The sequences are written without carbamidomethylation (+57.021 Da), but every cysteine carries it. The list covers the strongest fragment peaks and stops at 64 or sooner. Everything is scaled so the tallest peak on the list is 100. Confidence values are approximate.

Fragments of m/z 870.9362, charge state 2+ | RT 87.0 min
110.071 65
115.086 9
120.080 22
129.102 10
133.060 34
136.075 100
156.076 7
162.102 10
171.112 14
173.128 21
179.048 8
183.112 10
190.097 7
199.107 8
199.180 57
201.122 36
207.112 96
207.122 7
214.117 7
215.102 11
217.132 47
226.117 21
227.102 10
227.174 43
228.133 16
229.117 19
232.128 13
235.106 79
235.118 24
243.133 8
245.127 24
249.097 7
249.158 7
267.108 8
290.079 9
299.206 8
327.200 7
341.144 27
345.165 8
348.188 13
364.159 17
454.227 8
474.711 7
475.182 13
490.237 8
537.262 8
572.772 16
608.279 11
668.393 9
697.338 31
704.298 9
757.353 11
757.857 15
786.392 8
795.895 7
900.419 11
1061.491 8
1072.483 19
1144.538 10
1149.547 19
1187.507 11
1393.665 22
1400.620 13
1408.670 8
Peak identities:
133.060,y1
232.128,y2
786.392,y7
1149.547,y10
1393.665,y12
697.338,y12++
235.106,b2
348.188,b3
1408.670,b12
214.117,y2-H2O
215.102,y2-NH3
795.895,b14-H2O++
207.112,a2
173.128,internal TV-CO
183.112,internal TV-H2O
199.107,internal PE-CO
201.122,internal TV
207.122,internal HP-CO
217.132,internal PF-CO
226.117,internal PQ
227.102,internal PE
229.117,internal DL
235.118,internal HP
245.127,internal PF
249.097,internal EH-H2O
267.108,internal EH
341.144,internal PQD
364.159,internal PEH
454.227,internal PQDL
608.279,internal PFPEH
704.298,internal PEHPQD
110.071,immonium H
120.080,immonium F
136.075,immonium Y
Putative peptide: AYLPFPEHPQDLTVN
Match probability: 99%
Could also be: none
Mods: none
Formula: C81H117N19O24
Calculated mass: 1739.8519 Da
Intensity explained: 69%
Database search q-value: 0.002
Precursor neutral mass: 1739.858 Da
Peptide ends: one end was not made by the enzyme

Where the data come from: The origin of the sample is Brugia malayi. Sample details: material: microfilariae; time: microfilariae; treatment: PNGase F deglycosylation in 18O water; extract: total tryptic peptides (no enrichment). Cleavage enzyme: trypsin. The peptide ions were fragmented by HCD; the mass spectrometer was Q Exactive.